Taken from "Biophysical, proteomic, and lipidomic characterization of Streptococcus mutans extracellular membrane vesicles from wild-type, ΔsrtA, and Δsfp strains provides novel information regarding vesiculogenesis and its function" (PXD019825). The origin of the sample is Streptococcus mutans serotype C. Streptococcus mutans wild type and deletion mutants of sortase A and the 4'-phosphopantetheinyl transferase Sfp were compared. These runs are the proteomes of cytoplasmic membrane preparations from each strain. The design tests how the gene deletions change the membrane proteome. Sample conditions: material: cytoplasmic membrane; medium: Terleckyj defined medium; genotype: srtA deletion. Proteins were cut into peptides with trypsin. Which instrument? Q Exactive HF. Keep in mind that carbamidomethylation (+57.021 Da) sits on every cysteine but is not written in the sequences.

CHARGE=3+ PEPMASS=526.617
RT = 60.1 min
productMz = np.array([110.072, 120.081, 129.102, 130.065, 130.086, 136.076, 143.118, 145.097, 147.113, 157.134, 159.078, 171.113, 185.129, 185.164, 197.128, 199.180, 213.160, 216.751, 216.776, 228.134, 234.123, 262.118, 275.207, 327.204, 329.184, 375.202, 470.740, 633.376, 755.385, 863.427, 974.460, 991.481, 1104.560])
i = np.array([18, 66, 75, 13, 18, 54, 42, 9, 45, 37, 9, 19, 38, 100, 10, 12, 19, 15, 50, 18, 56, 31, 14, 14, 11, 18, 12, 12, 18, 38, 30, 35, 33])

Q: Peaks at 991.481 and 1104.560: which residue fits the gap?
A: The gap amounts to 113.079; the matching residue is leucine or isoleucine (L/I) at residue mass 113.084.

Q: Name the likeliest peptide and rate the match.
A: VINFLQDDMQVKK, 99%

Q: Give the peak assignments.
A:
120.081: F immonium
129.102: y1-H2O
130.086: y1-NH3
147.113: y1
185.164: a2
213.160: b2
228.134: internal IN
234.123: internal NF-CO
262.118: internal NF
275.207: y2
327.204: b3
375.202: internal INF
633.376: y5
863.427: y7
974.460: y8-NH3
991.481: y8
1104.560: y9

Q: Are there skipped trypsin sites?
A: 1: after K12.

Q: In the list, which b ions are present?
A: b2 and b3.

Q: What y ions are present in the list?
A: y1, y2, y5, y7, y8 and y9.

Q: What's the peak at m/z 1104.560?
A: At m/z 1104.560: y9, corresponding to the last 9 residues (LQDDMQVKK), charge 1+.